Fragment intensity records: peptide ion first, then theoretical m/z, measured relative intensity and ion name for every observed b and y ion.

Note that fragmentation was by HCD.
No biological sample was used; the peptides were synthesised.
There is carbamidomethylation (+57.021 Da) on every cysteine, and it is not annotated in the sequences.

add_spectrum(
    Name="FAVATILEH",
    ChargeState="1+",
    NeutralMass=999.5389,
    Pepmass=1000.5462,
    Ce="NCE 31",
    ions={156.077: (1000, "y1"), 219.113: (380, "b2"), 285.119: (350, "y2"), 318.181: (360, "b3"), 389.218: (340, "b4"), 398.203: (950, "y3"), 490.266: (350, "b5"), 511.287: (340, "y4"), 603.350: (170, "b6"), 612.335: (300, "y5"), 683.372: (140, "y6")}
)

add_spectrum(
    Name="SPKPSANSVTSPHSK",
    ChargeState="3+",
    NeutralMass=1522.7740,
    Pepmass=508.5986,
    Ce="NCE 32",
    ions={147.113: (40, "y1"), 157.097: (100, "b3++"), 185.092: (100, "b2"), 234.145: (60, "y2"), 234.632: (30, "y4++"), 313.187: (60, "b3"), 328.672: (60, "y6++"), 341.680: (100, "b7++"), 371.204: (150, "y3"), 378.206: (20, "y7++"), 385.196: (200, "b8++"), 468.257: (390, "y4"), 485.254: (30, "b10++"), 555.289: (170, "y5"), 568.309: (120, "b6"), 606.304: (100, "y12++"), 656.336: (1000, "y6"), 670.352: (40, "y13++"), 682.352: (150, "b7"), 755.405: (120, "y7"), 769.384: (270, "b8"), 842.437: (80, "y8"), 868.452: (40, "b9"), 1211.601: (30, "y12")}
)

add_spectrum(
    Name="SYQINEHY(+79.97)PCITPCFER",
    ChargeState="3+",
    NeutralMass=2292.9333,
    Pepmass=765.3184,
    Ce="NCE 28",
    ions={175.119: (60, "y1"), 251.103: (150, "b2"), 354.660: (260, "y5++"), 379.161: (230, "b3"), 405.184: (130, "y6++"), 451.230: (40, "y3"), 611.261: (30, "y4"), 686.755: (30, "b10++"), 708.313: (1000, "y5"), 780.312: (140, "y11++"), 793.821: (60, "b12++"), 809.361: (430, "y6"), 901.855: (340, "y13++"), 922.445: (120, "y7"), 958.397: (570, "y14++"), 1022.426: (100, "y15++"), 1115.419: (120, "b8"), 1179.529: (370, "y9"), 1372.503: (90, "b10"), 1422.558: (40, "y10")}
)

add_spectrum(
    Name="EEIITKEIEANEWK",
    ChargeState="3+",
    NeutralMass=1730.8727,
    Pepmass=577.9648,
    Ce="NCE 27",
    ions={147.113: (40, "y1"), 259.092: (100, "b2"), 372.177: (30, "b3"), 573.793: (120, "y9++"), 578.808: (10, "b10++"), 624.317: (1000, "y10++"), 680.859: (610, "y11++"), 737.401: (250, "y12++"), 801.922: (20, "y13++"), 1146.579: (40, "y9"), 1247.627: (40, "y10")}
)

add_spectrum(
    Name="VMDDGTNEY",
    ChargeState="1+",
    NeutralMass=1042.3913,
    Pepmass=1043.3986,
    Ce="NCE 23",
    ions={231.116: (20, "b2"), 311.124: (30, "y2"), 346.143: (40, "b3"), 425.167: (100, "y3"), 461.170: (60, "b4"), 518.192: (60, "b5"), 526.214: (80, "y4"), 583.236: (150, "y5"), 619.239: (230, "b6"), 698.263: (250, "y6"), 733.282: (290, "b7"), 813.290: (260, "y7"), 862.325: (1000, "b8"), 944.330: (70, "y8")}
)